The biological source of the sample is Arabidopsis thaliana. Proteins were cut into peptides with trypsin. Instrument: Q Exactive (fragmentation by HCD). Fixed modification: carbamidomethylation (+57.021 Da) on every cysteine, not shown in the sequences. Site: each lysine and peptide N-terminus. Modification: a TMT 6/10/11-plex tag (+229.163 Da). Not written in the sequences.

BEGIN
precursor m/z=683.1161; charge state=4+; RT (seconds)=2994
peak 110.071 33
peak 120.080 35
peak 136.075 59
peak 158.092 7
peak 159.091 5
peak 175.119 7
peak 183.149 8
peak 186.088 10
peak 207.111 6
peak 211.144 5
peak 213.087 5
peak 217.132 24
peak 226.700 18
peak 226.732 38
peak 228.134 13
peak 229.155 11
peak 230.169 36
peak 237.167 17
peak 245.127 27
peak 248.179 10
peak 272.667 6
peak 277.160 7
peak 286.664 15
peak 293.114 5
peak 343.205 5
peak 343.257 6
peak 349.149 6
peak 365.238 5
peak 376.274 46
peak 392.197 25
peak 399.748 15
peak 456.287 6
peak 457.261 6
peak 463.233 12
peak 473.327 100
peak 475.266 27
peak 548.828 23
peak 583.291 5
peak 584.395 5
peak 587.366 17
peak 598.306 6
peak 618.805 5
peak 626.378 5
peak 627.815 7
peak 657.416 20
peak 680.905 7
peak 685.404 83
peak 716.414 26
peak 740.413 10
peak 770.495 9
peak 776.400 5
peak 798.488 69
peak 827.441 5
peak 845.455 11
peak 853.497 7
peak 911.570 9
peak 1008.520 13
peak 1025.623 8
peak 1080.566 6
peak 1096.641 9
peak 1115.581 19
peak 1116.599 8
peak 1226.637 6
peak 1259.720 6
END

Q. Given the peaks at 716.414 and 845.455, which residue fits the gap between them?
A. The residue matching the gap of 129.041 is glutamate (E), residue mass 129.043.

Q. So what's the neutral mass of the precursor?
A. Mass (neutral) 2728.435 Da, computed as (m/z − 1.00728) × 4.

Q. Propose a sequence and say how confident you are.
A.
  TGSPILINAYPFFAYEENPK (99%)

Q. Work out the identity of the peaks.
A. 376.274 [y1]; 473.327 [y2]; 237.167 [y2^2+]; 587.366 [y3]; 716.414 [y4]; 845.455 [y5]; 1008.520 [y6]; 1226.637 [y8]; 475.266 [b3]; 685.404 [b5]; 798.488 [b6]; 911.570 [b7]; 1025.623 [b8]; 1096.641 [b9]; 1259.720 [b10]; 827.441 [y5-H2O]; 457.261 [b3-H2O]; 657.416 [a5]; 770.495 [a6]; 158.092 [internal NA-CO]; 183.149 [internal PI-CO]; 186.088 [internal NA]; 211.144 [internal PI]; 217.132 [internal PF-CO]; 228.134 [internal IN]; 245.127 [internal PF]; 293.114 [internal YE]; 349.149 [internal NAY]; 392.197 [internal PFF]; 463.233 [internal PFFA]; 120.080 [Imm-F]; 136.075 [Imm-Y]; 230.169 [intact tag]

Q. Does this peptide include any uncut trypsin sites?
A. The peptide contains none.